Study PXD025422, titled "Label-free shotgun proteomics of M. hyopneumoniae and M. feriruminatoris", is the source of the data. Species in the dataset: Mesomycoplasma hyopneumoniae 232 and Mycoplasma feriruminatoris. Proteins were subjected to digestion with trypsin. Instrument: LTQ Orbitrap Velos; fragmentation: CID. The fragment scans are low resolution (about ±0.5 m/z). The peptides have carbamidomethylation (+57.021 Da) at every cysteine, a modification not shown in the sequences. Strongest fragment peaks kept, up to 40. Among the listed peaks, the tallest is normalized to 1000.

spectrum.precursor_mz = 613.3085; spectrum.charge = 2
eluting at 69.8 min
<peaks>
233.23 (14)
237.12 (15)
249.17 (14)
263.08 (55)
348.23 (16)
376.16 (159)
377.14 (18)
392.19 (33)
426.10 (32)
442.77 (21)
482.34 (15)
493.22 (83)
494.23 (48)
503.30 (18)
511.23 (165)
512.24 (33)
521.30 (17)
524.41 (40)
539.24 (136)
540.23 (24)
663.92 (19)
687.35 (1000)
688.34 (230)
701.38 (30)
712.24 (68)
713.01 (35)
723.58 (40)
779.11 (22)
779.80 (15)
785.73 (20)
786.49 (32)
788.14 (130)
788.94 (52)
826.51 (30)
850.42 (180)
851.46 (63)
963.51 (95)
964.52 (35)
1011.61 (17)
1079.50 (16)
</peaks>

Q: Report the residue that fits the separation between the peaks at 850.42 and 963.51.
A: The interval measures 113.09 and matches leucine or isoleucine (L/I), residue mass 113.08.

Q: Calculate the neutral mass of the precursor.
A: The neutral mass is 1224.602 Da, from (m/z − 1.00728) × 2.

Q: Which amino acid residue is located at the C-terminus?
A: Lysine, K.

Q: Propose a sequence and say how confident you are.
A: FDLYPSNIEK [99%]

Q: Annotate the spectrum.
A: 687.35 is y6, 688.34 is y6 iso1, 850.42 is y7, 511.23 is a4, 376.16 is b3, 539.24 is b4, 963.51 is y8, 851.46 is y7 iso1, 263.08 is b2, 964.52 is y8 iso1, 540.23 is b4 iso1, 377.14 is b3 iso1, 503.30 is y4, 1079.50 is b9, 348.23 is a3

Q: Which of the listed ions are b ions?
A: b2, b3, b4 and b9.

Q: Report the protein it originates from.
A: Uncharacterized protein mhp246 (mhp246, P0C0K2, Mesomycoplasma hyopneumoniae), residues 222 to 231.

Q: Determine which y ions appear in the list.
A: y4, y6, y7 and y8.